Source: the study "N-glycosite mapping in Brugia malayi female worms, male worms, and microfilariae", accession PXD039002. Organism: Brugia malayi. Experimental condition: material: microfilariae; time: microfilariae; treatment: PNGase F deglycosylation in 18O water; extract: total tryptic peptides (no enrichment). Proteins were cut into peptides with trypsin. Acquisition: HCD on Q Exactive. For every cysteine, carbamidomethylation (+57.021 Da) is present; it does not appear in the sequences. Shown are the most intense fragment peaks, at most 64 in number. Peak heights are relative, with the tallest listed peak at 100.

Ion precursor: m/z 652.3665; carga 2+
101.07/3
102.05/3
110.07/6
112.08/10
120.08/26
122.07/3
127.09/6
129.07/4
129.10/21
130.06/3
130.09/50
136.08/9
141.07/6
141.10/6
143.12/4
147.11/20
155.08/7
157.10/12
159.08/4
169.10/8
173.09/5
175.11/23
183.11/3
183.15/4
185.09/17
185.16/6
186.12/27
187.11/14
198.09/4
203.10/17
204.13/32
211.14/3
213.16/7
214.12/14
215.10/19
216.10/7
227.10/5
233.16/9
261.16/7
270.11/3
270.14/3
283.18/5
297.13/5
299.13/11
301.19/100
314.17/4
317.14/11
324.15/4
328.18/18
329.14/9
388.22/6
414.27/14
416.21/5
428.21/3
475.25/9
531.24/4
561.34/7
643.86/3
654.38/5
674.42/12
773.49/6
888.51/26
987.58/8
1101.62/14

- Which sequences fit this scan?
  1. TTNVDVLFLPGK: very strong

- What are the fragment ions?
  m/z 120.08: immonium F
m/z 127.09: PG-CO internal
m/z 129.10: y_1-H2O
m/z 130.09: y_1-NH3
m/z 147.11: y_1
m/z 155.08: PG internal
m/z 175.11: a_2
m/z 183.15: LP-CO internal
m/z 185.09: b_2-H2O
m/z 185.16: VL-CO internal
m/z 186.12: y_2-H2O
m/z 187.11: y_2-NH3
m/z 198.09: TN-H2O internal
m/z 203.10: b_2
m/z 204.13: y_2
m/z 211.14: LP internal
m/z 213.16: VL internal
m/z 214.12: NV internal
m/z 215.10: VD internal
m/z 216.10: TN internal
m/z 233.16: LF-CO internal
m/z 261.16: LF internal
m/z 283.18: y_3-H2O
m/z 299.13: b_3-H2O
m/z 301.19: y_3
m/z 314.17: VDV internal
m/z 317.14: b_3
m/z 328.18: DVL internal
m/z 329.14: NVD internal
m/z 388.22: a_4
m/z 414.27: y_4
m/z 416.21: b_4
m/z 428.21: NVDV internal
m/z 475.25: DVLF internal
m/z 531.24: b_5
m/z 561.34: y_5
m/z 643.86: precursor-NH3++
m/z 674.42: y_6
m/z 773.49: y_7
m/z 888.51: y_8
m/z 987.58: y_9
m/z 1101.62: y_10

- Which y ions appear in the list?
  y1, y2, y3, y4, y5, y6, y7, y8, y9 and y10.

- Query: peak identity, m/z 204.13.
  That peak, m/z 204.13, is y_2: the last 2 residues (GK), charge 1+.

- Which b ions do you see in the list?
  b2, b3, b4 and b5.

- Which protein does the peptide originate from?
  Cadherin cytoplasmic region family protein (Bm6123, A0A4E9FL36), residues 954 to 965; number of other genes with the same peptide: 2.